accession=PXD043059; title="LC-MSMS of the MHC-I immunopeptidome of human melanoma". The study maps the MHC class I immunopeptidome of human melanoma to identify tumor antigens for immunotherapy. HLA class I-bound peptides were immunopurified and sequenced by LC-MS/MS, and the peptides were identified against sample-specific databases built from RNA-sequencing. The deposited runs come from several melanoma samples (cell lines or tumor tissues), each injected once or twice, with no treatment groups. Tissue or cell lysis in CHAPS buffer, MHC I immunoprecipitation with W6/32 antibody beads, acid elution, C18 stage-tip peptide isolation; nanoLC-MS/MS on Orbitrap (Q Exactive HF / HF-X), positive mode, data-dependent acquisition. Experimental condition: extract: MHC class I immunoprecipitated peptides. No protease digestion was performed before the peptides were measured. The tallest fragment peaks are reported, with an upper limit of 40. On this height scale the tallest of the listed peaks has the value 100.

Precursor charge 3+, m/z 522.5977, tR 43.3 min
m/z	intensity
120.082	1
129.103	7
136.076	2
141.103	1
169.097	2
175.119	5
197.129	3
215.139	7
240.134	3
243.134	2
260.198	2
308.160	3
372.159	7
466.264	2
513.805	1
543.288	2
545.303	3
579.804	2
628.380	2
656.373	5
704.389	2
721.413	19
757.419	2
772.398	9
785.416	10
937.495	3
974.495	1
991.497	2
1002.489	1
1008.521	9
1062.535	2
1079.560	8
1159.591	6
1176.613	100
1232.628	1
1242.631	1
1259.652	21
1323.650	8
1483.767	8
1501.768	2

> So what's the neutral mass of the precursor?
1564.771 Da, which is the difference m/z − 1.00728 multiplied by 3.

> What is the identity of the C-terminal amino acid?
R = arginine.

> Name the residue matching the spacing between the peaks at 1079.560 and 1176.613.
Peak-to-peak difference 97.053; matches proline (P), residue mass 97.053.

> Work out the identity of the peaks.
y1 +R (175.119) | y5 (721.413) | y7 +TD (937.495) | y8 +A (1008.521) | y9 +A (1079.560) | y10 +P (1176.613) | y11 +M(ox) (1323.650) | b2 +EI (243.134) | y5-NH3 (704.389) | y8-NH3 (991.497) | y9-NH3 (1062.535) | y10-NH3 (1159.591) | y10-H2O 2+ (579.804) | y11-CH4SO (1259.652) | b3-H2O (372.159) | a2 (215.139) | internal PA-CO (141.103) | internal PA (169.097) | internal PAA (240.134) | immonium Y (136.076)

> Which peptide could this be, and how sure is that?
1. EIM(ox)PAATDNRYIR (almost certain)

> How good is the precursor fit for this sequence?
The calculated value is m/z 522.5962, and the resulting error is +2.9 ppm.

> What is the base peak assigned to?
m/z 1176.613 represents y10, namely the last 10 residues (PAATDNRYIR), charge 1+.

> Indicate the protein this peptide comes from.
Aminoacylase-1 (ACY1, Q03154), residues 341 to 353.

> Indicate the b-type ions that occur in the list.
b2.